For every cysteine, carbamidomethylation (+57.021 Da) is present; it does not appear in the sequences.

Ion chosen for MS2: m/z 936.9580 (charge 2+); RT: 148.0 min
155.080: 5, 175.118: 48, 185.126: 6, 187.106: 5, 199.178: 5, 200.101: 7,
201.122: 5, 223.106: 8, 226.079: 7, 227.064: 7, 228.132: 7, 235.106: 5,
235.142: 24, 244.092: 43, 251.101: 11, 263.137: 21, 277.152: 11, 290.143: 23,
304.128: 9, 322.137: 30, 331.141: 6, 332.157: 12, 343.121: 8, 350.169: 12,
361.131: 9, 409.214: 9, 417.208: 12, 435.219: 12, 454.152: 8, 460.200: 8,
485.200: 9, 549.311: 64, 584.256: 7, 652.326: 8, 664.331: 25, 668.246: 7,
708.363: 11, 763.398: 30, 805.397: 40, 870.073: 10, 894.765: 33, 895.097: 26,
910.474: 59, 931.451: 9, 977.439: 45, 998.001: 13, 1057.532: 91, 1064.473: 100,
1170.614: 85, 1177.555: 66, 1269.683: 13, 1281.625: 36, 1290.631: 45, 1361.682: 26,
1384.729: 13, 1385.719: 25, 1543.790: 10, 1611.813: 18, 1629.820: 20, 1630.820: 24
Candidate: DQSGTDVLFFVDNIFR
Posterior probability: 0.99
Other contenders: none
Modifications: none
Formula: C85H125N21O27
Monoisotopic mass: 1871.9054 Da
Explained intensity: 41%
Marked peaks:
175.118	y1
226.079	b2-H2O
227.064	b2-NH3
244.092	b2
361.131	int. SGTD
549.311	y4
664.331	y5
763.398	y6
910.474	y7
1057.532	y8
1170.614	y9
1269.683	y10
1384.729	y11
1611.813	y14-H2O
1629.820	y14
1630.820	y14 M+1

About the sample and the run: The protease used was trypsin. Instrument | Q Exactive.